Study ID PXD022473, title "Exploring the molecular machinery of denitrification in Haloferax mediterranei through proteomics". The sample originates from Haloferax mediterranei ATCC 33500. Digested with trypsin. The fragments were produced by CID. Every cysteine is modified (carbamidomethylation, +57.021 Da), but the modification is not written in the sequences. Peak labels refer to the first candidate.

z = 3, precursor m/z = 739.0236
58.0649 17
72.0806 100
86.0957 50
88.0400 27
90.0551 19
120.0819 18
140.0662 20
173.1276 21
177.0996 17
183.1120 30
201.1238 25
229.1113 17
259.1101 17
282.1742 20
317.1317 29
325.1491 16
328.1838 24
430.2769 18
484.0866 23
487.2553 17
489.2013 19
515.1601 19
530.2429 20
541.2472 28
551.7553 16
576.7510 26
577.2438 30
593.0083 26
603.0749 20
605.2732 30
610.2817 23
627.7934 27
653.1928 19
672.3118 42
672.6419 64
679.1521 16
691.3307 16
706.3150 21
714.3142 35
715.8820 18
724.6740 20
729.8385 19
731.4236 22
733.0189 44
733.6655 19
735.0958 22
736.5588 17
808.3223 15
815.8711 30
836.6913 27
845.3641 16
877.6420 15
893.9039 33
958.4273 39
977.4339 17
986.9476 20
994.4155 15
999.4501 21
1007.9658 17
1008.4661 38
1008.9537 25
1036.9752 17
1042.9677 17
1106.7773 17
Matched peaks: 430.2769 y4, 731.4236 y7 +FGP, 815.8711 y16++, 893.9039 y18++ +VG, 958.4273 y19++ +E, 1007.9658 y20++ +V, 672.3118 y20+++, 201.1238 b2 +VT, 999.4501 y20-NH3++, 183.1120 b2-H2O, 173.1276 a2, 733.0189 precursor-H2O+++, 328.1838 internal-VEV, 72.0806 V immonium, 86.0957 L/I immonium, 120.0819 F immonium, 672.6419 y20+++ iso1, 1008.4661 y20++ iso1
Proposed peptides:
1. VTVEVGTQANDGAFGFGPAAIR with a potassium ion in place of a proton (+37.956 Da) (unlocalised), probability 25%
Observed mass: 2214.049 Da